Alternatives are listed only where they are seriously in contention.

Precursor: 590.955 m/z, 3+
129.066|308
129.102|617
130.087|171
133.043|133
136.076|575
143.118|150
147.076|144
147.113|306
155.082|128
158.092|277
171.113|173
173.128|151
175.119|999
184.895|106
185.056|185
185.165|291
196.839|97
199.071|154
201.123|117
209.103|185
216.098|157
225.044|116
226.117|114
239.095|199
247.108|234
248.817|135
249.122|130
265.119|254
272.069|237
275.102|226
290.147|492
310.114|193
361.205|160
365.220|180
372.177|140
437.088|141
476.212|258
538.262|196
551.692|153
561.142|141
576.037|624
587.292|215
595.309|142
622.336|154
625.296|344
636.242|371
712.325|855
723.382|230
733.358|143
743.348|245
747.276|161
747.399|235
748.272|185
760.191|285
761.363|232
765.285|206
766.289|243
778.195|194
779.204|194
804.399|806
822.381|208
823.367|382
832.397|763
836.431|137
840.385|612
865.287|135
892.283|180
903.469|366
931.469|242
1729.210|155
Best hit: GRFPESSAVQSSSFER 0.99
Modifications: none; Formula: C75H115N23O27; Monoisotopic mass: 1769.8333 Da; Cleavages seen: 10 of 15; Protein's organism: Homo sapiens; Precursor neutral mass: 1769.843 Da
Assigned peaks: {"y1-NH3": 158.092, "y1": 175.119, "y3 2+": 226.117, "b3": 361.205, "b7-H2O 2+": 372.177, "y4": 538.262, "b5": 587.292, "y5": 625.296, "y6": 712.325, "a7": 733.358, "b7-H2O": 743.348, "b7": 761.363, "a8": 804.399, "y7-H2O": 822.381, "y7-NH3": 823.367, "b8": 832.397, "y7": 840.385, "a9": 903.469, "b9": 931.469}

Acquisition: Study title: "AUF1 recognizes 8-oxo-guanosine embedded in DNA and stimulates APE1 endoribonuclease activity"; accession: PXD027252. organism=Homo sapiens. Sample details: treatment: bait: dsDNA with 8-oxo-riboG. Proteins were proteolysed with trypsin. Fragmentation: HCD; instrument: Q Exactive.